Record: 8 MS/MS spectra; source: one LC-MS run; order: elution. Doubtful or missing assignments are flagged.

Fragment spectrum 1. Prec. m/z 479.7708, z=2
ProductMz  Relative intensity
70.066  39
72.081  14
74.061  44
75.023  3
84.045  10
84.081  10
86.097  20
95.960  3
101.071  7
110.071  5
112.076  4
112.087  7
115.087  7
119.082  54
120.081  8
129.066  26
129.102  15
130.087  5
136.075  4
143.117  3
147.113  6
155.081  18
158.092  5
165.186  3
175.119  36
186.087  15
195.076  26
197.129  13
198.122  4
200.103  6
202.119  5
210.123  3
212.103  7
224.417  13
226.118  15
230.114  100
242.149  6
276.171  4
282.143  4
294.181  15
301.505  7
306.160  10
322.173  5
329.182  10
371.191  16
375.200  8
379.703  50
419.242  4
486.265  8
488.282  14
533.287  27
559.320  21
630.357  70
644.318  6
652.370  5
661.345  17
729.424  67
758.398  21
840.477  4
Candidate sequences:
  TQVAALAER: 99%
Modifications: none
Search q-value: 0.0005
Ion assignments: 72.08 -> V immonium, 74.06 -> a1, 84.05 -> E-H2O immonium, 86.10 -> L/I immonium, 101.07 -> Q immonium, 112.09 -> R-NH3 immonium, 158.09 -> y1-NH3, 175.12 -> y1, 202.12 -> a2, 212.10 -> b2-H2O, 230.11 -> b2, 242.15 -> internal VAA, 329.18 -> b3, 375.20 -> y3, 488.28 -> y4, 559.32 -> y5, 630.36 -> y6, 729.42 -> y7
Apparently also in the isolation window: AGAPQNLMR/2 at m/z 479.25, with 129.07 -> b2, 200.10 -> b3, 306.16 -> y2, 419.24 -> y3, 533.29 -> y4, 661.35 -> y5, 758.40 -> y6

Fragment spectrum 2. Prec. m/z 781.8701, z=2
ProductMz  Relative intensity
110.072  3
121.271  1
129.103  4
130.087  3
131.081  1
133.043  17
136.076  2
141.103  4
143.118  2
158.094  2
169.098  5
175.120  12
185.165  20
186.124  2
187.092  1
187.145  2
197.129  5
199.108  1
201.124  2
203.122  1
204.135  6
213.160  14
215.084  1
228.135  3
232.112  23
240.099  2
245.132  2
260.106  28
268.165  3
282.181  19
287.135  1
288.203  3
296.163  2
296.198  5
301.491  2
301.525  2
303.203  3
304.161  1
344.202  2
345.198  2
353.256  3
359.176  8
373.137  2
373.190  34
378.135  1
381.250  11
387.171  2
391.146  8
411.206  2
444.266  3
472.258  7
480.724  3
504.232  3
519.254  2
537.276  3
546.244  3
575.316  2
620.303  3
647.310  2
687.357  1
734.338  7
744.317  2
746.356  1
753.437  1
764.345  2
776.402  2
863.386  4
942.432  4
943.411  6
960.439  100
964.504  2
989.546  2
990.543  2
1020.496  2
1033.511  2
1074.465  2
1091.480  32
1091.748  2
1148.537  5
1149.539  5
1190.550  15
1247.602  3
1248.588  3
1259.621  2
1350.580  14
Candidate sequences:
  IVC[+57.0215]VMPENTSQER: 99%
Modifications: carbamidomethylation on C3
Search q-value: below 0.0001
Ion assignments: 133.04 -> C(cam) immonium, 158.09 -> y1-NH3, 175.12 -> y1, 185.17 -> a2, 213.16 -> b2, 232.11 -> internal VC[+57.0215]-CO, 260.11 -> internal VC[+57.0215], 287.14 -> y2-NH3, 304.16 -> y2, 345.20 -> a3, 359.18 -> internal VC[+57.0215]V, 373.19 -> b3, 391.15 -> internal C[+57.0215]VM, 444.27 -> a4, 472.26 -> b4, 480.72 -> y8²⁺, 519.25 -> y4, 546.24 -> y9²⁺, 620.30 -> y5, 734.34 -> y6, 863.39 -> y7, 942.43 -> y8-H2O, 943.41 -> y8-NH3, 960.44 -> y8, 1091.48 -> y9, 1190.55 -> y10, 1350.58 -> y11

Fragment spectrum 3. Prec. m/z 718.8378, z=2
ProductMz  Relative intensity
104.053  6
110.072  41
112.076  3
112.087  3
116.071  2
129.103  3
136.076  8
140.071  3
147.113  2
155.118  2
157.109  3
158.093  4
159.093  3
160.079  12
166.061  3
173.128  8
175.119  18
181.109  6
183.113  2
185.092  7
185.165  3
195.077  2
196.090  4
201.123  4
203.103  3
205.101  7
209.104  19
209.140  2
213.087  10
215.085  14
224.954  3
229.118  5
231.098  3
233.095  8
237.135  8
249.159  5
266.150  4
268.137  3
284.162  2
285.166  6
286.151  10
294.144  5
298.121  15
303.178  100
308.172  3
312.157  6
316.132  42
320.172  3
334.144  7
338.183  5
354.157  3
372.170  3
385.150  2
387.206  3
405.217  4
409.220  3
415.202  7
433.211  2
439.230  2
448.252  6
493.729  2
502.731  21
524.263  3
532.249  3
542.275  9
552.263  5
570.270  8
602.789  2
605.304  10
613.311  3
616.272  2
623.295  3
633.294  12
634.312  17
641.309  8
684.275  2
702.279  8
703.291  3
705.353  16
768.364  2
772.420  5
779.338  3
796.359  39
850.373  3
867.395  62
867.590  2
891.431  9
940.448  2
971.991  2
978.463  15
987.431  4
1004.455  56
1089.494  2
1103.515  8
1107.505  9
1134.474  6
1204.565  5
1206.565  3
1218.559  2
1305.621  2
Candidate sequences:
  ETVESWAGETATR: 90%
Modifications: none
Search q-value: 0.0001
Ion assignments: 112.09 -> R-NH3 immonium, 157.11 -> y1-H2O, 158.09 -> y1-NH3, 159.09 -> W immonium, 175.12 -> y1, 203.10 -> a2, 213.09 -> b2-H2O, 231.10 -> b2, 312.16 -> b3-H2O, 448.25 -> y4, 634.31 -> y6, 705.35 -> y7, 891.43 -> y8, 978.46 -> y9, 1089.49 -> y10-H2O, 1107.51 -> y10, 1206.57 -> y11

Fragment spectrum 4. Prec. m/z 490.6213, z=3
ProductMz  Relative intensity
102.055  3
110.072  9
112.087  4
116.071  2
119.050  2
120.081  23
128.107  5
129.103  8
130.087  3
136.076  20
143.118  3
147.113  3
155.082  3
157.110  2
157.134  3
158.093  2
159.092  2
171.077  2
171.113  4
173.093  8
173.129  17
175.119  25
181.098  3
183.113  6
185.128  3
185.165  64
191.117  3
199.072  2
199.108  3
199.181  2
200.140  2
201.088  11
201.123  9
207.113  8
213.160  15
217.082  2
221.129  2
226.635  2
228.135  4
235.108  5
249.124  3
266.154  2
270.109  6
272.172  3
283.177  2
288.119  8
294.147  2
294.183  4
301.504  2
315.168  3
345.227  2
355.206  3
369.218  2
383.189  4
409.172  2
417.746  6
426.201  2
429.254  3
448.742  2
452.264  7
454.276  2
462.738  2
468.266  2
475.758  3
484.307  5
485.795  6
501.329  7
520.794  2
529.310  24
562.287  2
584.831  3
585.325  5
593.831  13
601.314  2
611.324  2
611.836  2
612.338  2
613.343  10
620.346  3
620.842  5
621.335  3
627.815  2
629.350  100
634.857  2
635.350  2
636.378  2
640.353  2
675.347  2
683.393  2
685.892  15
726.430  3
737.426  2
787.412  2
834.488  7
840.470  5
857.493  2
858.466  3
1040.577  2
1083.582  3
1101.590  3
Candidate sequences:
  VIAESLNIEGLRR: 99%
Modifications: none
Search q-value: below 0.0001
Ion assignments: 102.06 -> E immonium, 112.09 -> R-NH3 immonium, 143.12 -> internal GL-CO, 157.11 -> y1-H2O, 157.13 -> internal IA-CO, 158.09 -> y1-NH3, 171.11 -> internal GL, 173.09 -> internal AE-CO, 173.13 -> internal SL-CO, 175.12 -> y1, 183.11 -> internal SL-H2O, 185.13 -> internal IA, 185.17 -> a2, 199.07 -> internal ES-H2O, 200.14 -> internal LN-CO, 201.09 -> internal AE, 201.12 -> internal SL, 213.16 -> b2, 217.08 -> internal ES, 228.14 -> internal LN, 270.11 -> internal AES-H2O, 288.12 -> internal AES, 315.17 -> internal SLN, 429.25 -> y7²⁺, 485.80 -> y8²⁺, 501.33 -> y4, 520.79 -> y9-NH3²⁺, 529.31 -> y9²⁺, 584.83 -> y10-H2O²⁺, 593.83 -> y10²⁺, 613.34 -> y5-NH3, 620.35 -> y11-H2O²⁺, 620.84 -> y11-NH3²⁺, 629.35 -> y11²⁺, 685.89 -> y12²⁺, 726.43 -> y6-NH3, 857.49 -> y7, 1040.58 -> y9-NH3

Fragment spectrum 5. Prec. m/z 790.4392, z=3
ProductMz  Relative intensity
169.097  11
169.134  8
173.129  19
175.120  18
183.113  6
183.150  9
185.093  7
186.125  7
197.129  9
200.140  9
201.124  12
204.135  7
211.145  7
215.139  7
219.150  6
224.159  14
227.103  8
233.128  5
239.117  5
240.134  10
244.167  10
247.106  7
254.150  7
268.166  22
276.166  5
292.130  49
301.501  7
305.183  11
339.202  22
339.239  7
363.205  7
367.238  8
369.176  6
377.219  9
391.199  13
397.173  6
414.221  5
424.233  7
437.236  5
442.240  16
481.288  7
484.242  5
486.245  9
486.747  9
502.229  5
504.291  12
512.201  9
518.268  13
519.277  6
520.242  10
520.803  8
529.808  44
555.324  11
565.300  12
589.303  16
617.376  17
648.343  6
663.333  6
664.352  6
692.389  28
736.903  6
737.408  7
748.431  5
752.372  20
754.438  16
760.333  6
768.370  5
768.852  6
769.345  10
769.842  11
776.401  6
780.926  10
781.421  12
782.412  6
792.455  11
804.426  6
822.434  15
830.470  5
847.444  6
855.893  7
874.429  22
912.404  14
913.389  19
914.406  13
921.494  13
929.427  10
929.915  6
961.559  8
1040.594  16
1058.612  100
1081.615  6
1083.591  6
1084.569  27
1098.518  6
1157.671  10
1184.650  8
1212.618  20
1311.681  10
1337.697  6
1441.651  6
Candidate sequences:
  SGFVEKPEPLQVPGLVHLHTGK: 99%
Modifications: none
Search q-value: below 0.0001
Ion assignments: 169.13 -> internal VP-CO, 183.15 -> internal PL-CO, 186.13 -> y2-H2O, 197.13 -> internal VP, 204.14 -> y2, 211.15 -> internal PL, 227.10 -> internal PE, 239.12 -> internal HT, 254.15 -> internal VPG, 268.17 -> internal PGL, 292.13 -> b3, 305.18 -> y3, 339.20 -> internal PLQ, 363.21 -> a4, 367.24 -> internal VPGL, 391.20 -> b4, 424.23 -> y4-H2O, 442.24 -> y4, 481.29 -> y9²⁺, 484.24 -> internal EKPE, 486.25 -> b9²⁺, 486.75 -> b9²⁺ 13C, 502.23 -> b5-H2O, 504.29 -> internal PGLVH, 520.24 -> b5, 520.80 -> y10-H2O²⁺, 529.81 -> y10²⁺, 555.32 -> y5, 565.30 -> internal PEPLQ, 617.38 -> internal PGLVHL, 648.34 -> b6, 692.39 -> y6, 748.43 -> y14²⁺, 780.93 -> b15-H2O²⁺, 781.42 -> b15-NH3²⁺, 830.47 -> b16-H2O²⁺, 874.43 -> b8, 961.56 -> y9, 1040.59 -> y10-H2O, 1058.61 -> y10, 1083.59 -> b20²⁺, 1084.57 -> b10, 1157.67 -> y11, 1212.62 -> b11, 1311.68 -> b12

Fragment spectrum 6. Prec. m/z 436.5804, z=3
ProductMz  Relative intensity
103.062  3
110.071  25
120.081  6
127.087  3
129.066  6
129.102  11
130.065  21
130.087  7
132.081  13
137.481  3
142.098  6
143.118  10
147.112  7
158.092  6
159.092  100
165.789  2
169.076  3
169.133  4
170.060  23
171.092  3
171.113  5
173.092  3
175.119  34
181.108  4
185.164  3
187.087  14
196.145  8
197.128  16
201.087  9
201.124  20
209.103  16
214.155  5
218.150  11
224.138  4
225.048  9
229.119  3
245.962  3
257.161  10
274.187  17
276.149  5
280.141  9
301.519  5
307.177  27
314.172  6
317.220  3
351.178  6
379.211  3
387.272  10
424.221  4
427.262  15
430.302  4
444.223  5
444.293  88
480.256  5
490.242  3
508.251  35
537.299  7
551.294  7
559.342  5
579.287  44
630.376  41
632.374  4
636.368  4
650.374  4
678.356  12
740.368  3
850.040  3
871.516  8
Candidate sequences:
  DLAHAAVWGLVR: 99%
Modifications: none
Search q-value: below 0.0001
Ion assignments: 110.07 -> H immonium, 143.12 -> internal AV-CO, 158.09 -> y1-NH3, 159.09 -> W immonium, 171.11 -> internal AV, 175.12 -> y1, 181.11 -> internal AH-CO, 201.12 -> a2, 209.10 -> internal AH, 229.12 -> b2, 257.16 -> y2-NH3, 274.19 -> y2, 280.14 -> internal AHA, 307.18 -> y5-NH3²⁺, 351.18 -> internal AHAA, 379.21 -> internal HAAV, 387.27 -> y3, 427.26 -> y4-NH3, 444.29 -> y4, 480.26 -> a5, 490.24 -> b5-H2O, 508.25 -> b5, 551.29 -> a6, 579.29 -> b6, 630.38 -> y5, 678.36 -> b7, 871.52 -> y8

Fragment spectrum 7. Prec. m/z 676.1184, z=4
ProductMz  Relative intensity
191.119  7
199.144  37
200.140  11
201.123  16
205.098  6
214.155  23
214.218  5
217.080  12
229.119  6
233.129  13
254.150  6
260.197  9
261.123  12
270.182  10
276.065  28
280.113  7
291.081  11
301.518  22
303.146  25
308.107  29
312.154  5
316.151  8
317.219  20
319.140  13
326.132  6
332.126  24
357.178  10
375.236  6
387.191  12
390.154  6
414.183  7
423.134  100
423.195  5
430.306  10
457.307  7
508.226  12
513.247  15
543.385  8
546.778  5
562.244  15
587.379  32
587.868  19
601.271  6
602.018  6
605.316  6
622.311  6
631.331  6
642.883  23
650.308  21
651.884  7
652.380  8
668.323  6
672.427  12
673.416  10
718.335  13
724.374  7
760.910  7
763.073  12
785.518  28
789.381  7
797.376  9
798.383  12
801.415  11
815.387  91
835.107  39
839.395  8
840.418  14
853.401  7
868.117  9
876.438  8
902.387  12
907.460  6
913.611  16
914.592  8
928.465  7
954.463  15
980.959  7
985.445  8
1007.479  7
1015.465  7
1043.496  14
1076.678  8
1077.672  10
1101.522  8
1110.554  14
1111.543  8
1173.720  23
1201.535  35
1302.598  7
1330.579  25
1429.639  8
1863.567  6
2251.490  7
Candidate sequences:
  VVTDEAAREELADEPYKLELIGLK: 45%
  VVTDEAAREELADEPYKLELIGIK: 45%
Ion assignments for the leading candidate: 199.14 -> b2, 260.20 -> y2, 316.15 -> internal VTD, 317.22 -> y3, 430.31 -> y4, 457.31 -> y8²⁺, 543.39 -> y5, 642.88 -> y11-H2O²⁺, 651.88 -> y11²⁺, 652.38 -> y11²⁺ 13C, 668.32 -> b7-H2O, 672.43 -> y6, 763.07 -> y20³⁺, 785.52 -> y7, 801.42 -> y21³⁺, 835.11 -> y22³⁺, 868.12 -> y23³⁺, 913.61 -> y8, 954.46 -> b9-NH3, 1076.68 -> y9, 1173.72 -> y10
Apparently also in the isolation window: GFNIDSLAVGVTEHPDISR/3 at m/z 676.35, with 205.10 -> b2, 319.14 -> b3, 375.24 -> y3, 724.37 -> y6, 1110.55 -> y10

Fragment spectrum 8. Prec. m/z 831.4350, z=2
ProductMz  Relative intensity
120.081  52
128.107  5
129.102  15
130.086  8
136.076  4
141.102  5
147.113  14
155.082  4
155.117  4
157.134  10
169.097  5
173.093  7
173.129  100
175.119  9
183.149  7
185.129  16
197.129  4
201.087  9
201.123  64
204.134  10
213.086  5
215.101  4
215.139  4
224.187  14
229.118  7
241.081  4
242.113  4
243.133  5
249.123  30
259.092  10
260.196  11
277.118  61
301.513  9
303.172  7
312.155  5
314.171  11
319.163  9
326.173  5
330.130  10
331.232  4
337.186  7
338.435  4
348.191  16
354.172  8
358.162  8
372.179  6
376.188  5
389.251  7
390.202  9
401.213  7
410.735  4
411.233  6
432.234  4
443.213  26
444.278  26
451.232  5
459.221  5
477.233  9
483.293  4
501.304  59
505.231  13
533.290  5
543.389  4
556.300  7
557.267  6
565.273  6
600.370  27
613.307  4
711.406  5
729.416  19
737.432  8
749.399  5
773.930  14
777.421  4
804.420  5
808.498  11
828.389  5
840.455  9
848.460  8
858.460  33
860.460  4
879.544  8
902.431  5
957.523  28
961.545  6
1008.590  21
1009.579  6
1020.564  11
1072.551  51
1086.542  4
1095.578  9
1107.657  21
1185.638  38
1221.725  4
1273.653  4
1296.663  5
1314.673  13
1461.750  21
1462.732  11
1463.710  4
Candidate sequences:
  TVFELDVEEVGPSLK: 99%
Modifications: none
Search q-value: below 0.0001
Ion assignments: 120.08 -> F immonium, 129.10 -> y1-H2O, 130.09 -> y1-NH3, 147.11 -> y1, 155.08 -> internal GP, 173.13 -> a2, 201.12 -> b2, 215.10 -> internal DV, 215.14 -> internal EL-CO, 229.12 -> internal LD, 241.08 -> internal EE-H2O, 242.11 -> internal GPS, 243.13 -> internal EL, 249.12 -> internal FE-CO, 259.09 -> internal EE, 260.20 -> y2, 277.12 -> internal FE, 348.19 -> b3, 358.16 -> internal ELD, 376.19 -> internal VFE, 390.20 -> internal FEL, 444.28 -> y4, 459.22 -> b4-H2O, 477.23 -> b4, 483.29 -> y5-H2O, 501.30 -> y5, 505.23 -> internal FELD, 600.37 -> y6, 711.41 -> y7-H2O, 729.42 -> y7, 804.42 -> b7, 840.46 -> y8-H2O, 858.46 -> y8, 957.52 -> y9, 1072.55 -> y10, 1185.64 -> y11, 1296.66 -> y12-H2O, 1314.67 -> y12, 1461.75 -> y13
Apparently also in the isolation window: LAEEIVEAGAHVLAIK/2 at m/z 831.98, with 185.13 -> b2, 314.17 -> b3, 331.23 -> y3, 443.21 -> b4, 543.39 -> y5, 556.30 -> b5, 808.50 -> y8, 879.54 -> y9, 1107.66 -> y11

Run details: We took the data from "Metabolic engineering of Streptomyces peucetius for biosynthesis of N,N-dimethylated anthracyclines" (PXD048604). Biological source: Streptomyces peucetius subsp. caesius. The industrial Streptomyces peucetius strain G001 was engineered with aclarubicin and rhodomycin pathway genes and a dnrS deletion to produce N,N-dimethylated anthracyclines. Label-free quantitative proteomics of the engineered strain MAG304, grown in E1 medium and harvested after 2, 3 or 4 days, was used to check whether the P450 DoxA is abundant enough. Digested with trypsin. Instrument: Q Exactive HF, HCD.